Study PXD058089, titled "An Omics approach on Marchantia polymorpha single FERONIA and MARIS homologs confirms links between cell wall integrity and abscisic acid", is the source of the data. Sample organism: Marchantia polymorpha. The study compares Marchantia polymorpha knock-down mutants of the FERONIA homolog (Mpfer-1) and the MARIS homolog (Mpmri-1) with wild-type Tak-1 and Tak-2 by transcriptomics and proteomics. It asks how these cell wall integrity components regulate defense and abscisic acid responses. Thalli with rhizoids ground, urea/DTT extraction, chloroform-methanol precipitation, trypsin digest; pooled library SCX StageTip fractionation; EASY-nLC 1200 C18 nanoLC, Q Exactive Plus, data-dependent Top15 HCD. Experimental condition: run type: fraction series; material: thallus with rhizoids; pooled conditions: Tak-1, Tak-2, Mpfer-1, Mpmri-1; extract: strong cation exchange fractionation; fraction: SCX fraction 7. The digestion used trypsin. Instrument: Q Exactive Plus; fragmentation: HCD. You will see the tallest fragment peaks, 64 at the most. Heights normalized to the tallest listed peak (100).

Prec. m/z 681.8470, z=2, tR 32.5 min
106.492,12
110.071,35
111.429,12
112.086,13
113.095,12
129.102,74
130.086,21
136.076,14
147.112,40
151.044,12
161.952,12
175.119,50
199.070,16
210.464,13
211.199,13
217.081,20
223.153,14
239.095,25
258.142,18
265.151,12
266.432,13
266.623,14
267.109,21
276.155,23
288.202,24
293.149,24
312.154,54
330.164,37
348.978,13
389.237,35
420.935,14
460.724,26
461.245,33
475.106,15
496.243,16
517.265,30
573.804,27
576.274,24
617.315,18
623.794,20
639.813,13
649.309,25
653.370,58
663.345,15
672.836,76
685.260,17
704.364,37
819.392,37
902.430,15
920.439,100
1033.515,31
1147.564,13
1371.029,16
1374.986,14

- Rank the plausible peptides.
  ESLLTDKDATNR
P(correct): 0.99

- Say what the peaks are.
  immonium R-NH3 = 112.086, y1 = 175.119, b2-H2O = 199.070, b2 = 217.081, b3-H2O = 312.154, b3 = 330.164, y8²⁺ = 460.724, y4 = 461.245, y9²⁺ = 517.265, y10²⁺ = 573.804, y5 = 576.274, y11²⁺ = 617.315, parent-H2O²⁺ = 672.836, y6 = 704.364, y7 = 819.392, b8 = 902.430, y8 = 920.439, y9 = 1033.515

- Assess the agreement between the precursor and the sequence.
  Compared with the calculated m/z (681.8466), the error amounts to +0.6 ppm.

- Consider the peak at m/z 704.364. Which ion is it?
  m/z 704.364 represents y6, namely the last 6 residues (KDATNR), charge 1+.

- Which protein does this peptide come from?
  Essential protein Yae1 N-terminal domain-containing protein (AXG93_4343s1290, A0A176VVP2), residues 101 to 112.

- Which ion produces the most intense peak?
  m/z 920.439 is assigned as y8, that is, the last 8 residues (TDKDATNR), charge 1+.